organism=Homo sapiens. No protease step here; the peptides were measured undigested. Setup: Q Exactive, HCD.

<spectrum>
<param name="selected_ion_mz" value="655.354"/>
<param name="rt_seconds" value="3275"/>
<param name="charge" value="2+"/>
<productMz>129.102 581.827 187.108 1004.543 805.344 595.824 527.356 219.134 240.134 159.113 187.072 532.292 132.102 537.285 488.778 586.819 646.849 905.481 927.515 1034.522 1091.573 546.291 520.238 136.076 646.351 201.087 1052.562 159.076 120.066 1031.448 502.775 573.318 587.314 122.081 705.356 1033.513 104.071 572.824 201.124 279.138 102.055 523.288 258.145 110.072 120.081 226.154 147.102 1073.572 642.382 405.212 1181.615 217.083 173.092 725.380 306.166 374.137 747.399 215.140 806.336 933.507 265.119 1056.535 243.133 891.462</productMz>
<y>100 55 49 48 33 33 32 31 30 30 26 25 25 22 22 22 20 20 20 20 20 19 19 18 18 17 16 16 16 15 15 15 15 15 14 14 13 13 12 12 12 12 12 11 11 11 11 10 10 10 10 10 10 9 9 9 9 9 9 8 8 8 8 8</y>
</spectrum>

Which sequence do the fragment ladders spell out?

The precursor has m/z 655.354 and charge 2+, which gives a neutral mass of 1308.693 Da.

The y ladder begins at 19.018 (water plus a proton) and is read from the C-terminus:
y1 120.066: +101.048 = T
y2 219.134: +99.068 = V
y3 306.166: +87.032 = S
y ion 1052.562: +746.396 = a stretch of undetermined residues
y ion 1181.615: +129.053 = E
How far from the last y ion to MH+? 128.09 = K

b ladder, read from the N-terminal end, beginning with a proton (1.007):
b2 258.145: +257.138 = possibly E + K, or R + T
b3 405.212: +147.067 = F
b4 520.238: +115.026 = D
b6 705.356: +185.118 = possibly G + K
b8 905.481: +200.125 = possibly L/I + S, or T + V
b9 1004.543: +99.062 = V
b10 1091.573: +87.030 = S
From the last b ion to the whole peptide (MH+, less water): 200.12 = possibly L/I + S, or T + V

Combined: KEFD(185.118 Da)(200.125 Da)VSVT. These steps give only the mass of each gap.

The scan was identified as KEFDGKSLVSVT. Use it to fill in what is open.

- GK: calculated 185.116, observed 185.118
- SL: calculated 200.116, observed 200.125
Whole peptide: calculated 1308.693 Da, measured 1308.693.

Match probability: 99%
Assigned peaks: y1-H2O = 102.055 | y1 = 120.066 | Imm-F = 120.081 | y2-H2O = 201.124 | y2 = 219.134 | b2-H2O = 240.134 | b2 = 258.145 | y3 = 306.166 | b3 = 405.212 | b9 2+ = 502.775 | b4 = 520.238 | b10-H2O 2+ = 537.285 | b10 2+ = 546.291 | b11-H2O 2+ = 586.819 | b11-NH3 2+ = 587.314 | b11 2+ = 595.824 | precursor-H2O 2+ = 646.351 | precursor-H2O 2+ iso1 = 646.849 | b6 = 705.356 | b8 = 905.481 | b9 = 1004.543 | y10 = 1052.562 | b10-H2O = 1073.572 | b10 = 1091.573 | y11 = 1181.615